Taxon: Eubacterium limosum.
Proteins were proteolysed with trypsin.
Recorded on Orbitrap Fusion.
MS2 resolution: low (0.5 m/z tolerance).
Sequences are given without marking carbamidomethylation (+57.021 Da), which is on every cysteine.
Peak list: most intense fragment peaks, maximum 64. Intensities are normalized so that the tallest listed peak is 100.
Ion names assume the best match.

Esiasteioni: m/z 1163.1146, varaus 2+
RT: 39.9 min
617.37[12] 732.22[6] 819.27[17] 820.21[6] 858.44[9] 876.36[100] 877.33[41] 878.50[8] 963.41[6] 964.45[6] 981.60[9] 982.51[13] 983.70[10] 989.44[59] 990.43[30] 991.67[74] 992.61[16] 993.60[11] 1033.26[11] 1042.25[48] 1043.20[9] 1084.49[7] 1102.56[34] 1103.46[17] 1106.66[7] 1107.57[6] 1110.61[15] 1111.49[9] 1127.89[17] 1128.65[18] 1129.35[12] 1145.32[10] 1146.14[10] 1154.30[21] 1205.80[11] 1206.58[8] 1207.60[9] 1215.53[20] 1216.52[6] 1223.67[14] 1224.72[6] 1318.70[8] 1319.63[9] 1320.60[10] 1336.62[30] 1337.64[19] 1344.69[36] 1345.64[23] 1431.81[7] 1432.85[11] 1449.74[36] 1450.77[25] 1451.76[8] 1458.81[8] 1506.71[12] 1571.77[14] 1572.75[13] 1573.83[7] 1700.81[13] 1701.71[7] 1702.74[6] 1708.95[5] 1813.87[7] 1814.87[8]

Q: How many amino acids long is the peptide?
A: Length: 22 residues.

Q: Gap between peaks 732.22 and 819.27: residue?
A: Spacing 87.05 -> serine (S), residue mass 87.03.

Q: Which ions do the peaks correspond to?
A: 617.37: y6 | 732.22: y7 | 819.27: y8 | 820.21: y8 M+1 | 858.44: y9-H2O | 876.36: y9 | 877.33: y9 M+1 | 963.41: b9-H2O | 981.60: b9 | 982.51: y19-H2O^2+ | 989.44: y10 | 990.43: y10 M+1 | 991.67: y19^2+ | 1042.25: y20^2+ | 1084.49: y11-H2O | 1102.56: y11 | 1103.46: y11 M+1 | 1106.66: y21^2+ | 1110.61: b10 | 1111.49: b10 M+1 | 1154.30: parent-H2O^2+ | 1215.53: y12 | 1216.52: y12 M+1 | 1223.67: b11 | 1224.72: b11 M+1 | 1318.70: b12-H2O | 1319.63: b12-NH3 | 1336.62: b12 | 1337.64: b12 M+1 | 1344.69: y13 | 1345.64: y13 M+1 | 1431.81: b13-H2O | 1449.74: b13 | 1450.77: b13 M+1 | 1506.71: b14 | 1571.77: y15 | 1572.75: y15 M+1 | 1700.81: y16 | 1701.71: y16 M+1 | 1708.95: b16 | 1813.87: y17 | 1814.87: y17 M+1

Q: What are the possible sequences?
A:
1. IETPALENIELLLGSDGGENLK, probability 99%

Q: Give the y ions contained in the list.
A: y6, y7, y8, y9, y10, y11, y12, y13, y15, y16, y17, y19, y20 and y21.

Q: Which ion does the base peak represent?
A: You are looking at y9 at m/z 876.36, which corresponds to the last 9 residues (GSDGGENLK), charge 1+.

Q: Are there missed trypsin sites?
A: None present.

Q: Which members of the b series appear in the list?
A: b9, b10, b11, b12, b13, b14 and b16.